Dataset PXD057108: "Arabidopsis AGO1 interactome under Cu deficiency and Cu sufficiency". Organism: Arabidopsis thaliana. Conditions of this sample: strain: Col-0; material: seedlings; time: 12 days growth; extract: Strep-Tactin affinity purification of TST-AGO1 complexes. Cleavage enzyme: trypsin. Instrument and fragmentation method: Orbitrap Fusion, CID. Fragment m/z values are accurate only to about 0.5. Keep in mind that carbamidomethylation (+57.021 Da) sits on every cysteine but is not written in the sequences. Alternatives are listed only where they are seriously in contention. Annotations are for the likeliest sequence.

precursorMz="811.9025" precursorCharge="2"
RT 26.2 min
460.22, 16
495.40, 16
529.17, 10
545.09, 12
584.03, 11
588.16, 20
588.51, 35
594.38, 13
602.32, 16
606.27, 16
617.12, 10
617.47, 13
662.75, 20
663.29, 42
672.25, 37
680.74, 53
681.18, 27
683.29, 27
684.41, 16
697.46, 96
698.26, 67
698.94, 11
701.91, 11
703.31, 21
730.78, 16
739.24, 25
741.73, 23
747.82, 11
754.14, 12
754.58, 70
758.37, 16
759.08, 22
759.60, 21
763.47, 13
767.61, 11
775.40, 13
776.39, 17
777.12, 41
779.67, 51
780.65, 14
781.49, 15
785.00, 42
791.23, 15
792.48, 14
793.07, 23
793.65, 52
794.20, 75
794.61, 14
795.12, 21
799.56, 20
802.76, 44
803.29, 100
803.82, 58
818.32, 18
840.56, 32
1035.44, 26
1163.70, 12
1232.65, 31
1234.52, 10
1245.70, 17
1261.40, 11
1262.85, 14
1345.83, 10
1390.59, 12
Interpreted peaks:
460.22 y4
588.51 y5
703.31 y6
840.56 y7
1232.65 y10
617.12 y10++
680.74 y11++
1035.44 b8
1163.70 b9
803.29 precursor-H2O++
803.82 precursor-NH3++
Peptide matches:
1) YVQDYNHDKVVSR - 0.99
Modified residues: none; Elemental formula: C71H107N21O23; Bonds covered: 6 of 12; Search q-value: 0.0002; Precursor neutral mass: 1621.790 Da